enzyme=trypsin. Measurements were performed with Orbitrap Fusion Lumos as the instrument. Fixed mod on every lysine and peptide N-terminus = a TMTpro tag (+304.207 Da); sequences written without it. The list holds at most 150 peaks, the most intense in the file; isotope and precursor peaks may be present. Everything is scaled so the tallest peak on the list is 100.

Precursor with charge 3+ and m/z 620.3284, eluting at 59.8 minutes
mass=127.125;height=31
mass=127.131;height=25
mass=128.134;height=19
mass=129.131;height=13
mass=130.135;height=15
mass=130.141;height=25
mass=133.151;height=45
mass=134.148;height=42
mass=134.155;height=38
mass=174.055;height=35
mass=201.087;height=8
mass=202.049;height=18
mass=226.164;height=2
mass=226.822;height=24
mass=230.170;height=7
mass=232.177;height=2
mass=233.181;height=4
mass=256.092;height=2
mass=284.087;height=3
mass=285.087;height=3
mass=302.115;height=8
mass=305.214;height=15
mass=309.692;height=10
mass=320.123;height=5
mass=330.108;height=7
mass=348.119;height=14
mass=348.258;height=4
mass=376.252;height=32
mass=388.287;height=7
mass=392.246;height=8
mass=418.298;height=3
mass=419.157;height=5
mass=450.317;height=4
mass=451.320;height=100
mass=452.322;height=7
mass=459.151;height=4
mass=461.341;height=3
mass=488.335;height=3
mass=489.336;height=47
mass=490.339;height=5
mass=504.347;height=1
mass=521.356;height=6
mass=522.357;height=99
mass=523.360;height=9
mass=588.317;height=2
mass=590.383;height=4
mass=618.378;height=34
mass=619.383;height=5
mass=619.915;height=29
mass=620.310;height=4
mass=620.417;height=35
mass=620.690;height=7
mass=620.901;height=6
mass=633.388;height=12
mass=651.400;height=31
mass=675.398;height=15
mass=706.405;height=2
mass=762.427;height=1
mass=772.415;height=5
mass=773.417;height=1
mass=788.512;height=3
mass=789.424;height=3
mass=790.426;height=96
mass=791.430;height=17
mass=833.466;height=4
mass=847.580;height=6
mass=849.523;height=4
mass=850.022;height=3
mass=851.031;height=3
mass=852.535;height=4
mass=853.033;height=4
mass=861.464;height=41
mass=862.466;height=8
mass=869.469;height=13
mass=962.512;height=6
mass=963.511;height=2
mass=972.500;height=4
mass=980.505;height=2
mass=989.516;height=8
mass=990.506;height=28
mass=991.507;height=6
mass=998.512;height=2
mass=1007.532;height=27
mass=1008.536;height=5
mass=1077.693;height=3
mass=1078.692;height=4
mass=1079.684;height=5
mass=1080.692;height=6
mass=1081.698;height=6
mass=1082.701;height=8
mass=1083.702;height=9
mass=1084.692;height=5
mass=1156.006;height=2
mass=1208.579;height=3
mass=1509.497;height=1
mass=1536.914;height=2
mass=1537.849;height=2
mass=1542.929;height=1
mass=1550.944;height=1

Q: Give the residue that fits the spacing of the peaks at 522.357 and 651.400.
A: The gap is 129.043, which matches glutamate (E), residue mass 129.043.

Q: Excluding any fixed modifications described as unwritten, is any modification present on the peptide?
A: Yes. Modification(s): dioxidation on W8.

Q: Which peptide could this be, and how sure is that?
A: ALEGDAEW(diox)EAK
Probability: 90%

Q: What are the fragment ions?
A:
m/z 127.125: reporter ion
m/z 127.131: reporter ion
m/z 128.134: reporter ion
m/z 129.131: reporter ion
m/z 130.135: reporter ion
m/z 130.141: reporter ion
m/z 133.151: reporter ion
m/z 134.148: reporter ion
m/z 134.155: reporter ion
m/z 201.087: int(AE)
m/z 226.164: y1^2
m/z 305.214: cleaved tag
m/z 320.123: int(EW(diox)-CO)
m/z 330.108: int(EW(diox)-H2O)
m/z 348.119: int(EW(diox))
m/z 348.258: a1
m/z 376.252: b1
m/z 419.157: int(AEW(diox))
m/z 451.320: y1
m/z 452.322: y1+i
m/z 461.341: a2
m/z 489.336: b2
m/z 490.339: b2+i
m/z 504.347: y2-H2O
m/z 522.357: y2
m/z 523.360: y2+i
m/z 590.383: a3
m/z 618.378: b3
m/z 619.383: b3+i
m/z 633.388: y3-H2O
m/z 651.400: y3
m/z 675.398: b4
m/z 762.427: a5
m/z 772.415: b5-H2O
m/z 773.417: b5-H2O+i
m/z 790.426: b5
m/z 791.430: b5+i
m/z 833.466: a6
m/z 861.464: b6
m/z 862.466: b6+i
m/z 869.469: y4
m/z 962.512: a7
m/z 963.511: a7+i
m/z 972.500: b7-H2O
m/z 980.505: y5-H2O
m/z 990.506: b7
m/z 991.507: b7+i
m/z 998.512: y5
m/z 1208.579: b8

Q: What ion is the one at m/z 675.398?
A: The annotation at m/z 675.398 is b4, which stands for the first 4 residues (ALEG), charge 1+.

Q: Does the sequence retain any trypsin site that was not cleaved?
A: It has none.

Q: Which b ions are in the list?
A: b1, b2, b3, b4, b5, b6, b7 and b8.